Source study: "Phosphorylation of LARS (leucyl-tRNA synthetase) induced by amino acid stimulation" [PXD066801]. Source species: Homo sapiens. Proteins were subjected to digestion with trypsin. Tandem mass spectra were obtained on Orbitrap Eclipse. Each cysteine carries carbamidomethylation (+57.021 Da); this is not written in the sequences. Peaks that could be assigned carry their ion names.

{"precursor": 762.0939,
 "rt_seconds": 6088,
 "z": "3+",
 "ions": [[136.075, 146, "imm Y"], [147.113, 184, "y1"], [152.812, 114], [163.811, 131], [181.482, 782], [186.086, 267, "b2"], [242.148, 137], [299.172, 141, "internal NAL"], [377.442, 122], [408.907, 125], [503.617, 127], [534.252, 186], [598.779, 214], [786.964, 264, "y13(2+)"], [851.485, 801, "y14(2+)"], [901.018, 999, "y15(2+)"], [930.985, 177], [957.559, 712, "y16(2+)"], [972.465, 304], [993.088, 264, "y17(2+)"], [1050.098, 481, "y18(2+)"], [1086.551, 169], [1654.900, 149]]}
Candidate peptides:
1. GQNALVELQTQRPIALELYK | 90%
Molecular formula: C102H170N28O31; Precursor mass error: +0.5 ppm; Bonds covered: 7 of 19; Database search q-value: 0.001; Protein match: HBS1-like protein (HBS1L, Q9Y450); Residues: 638-657; Species: Homo sapiens; Measured neutral mass: 2283.260 Da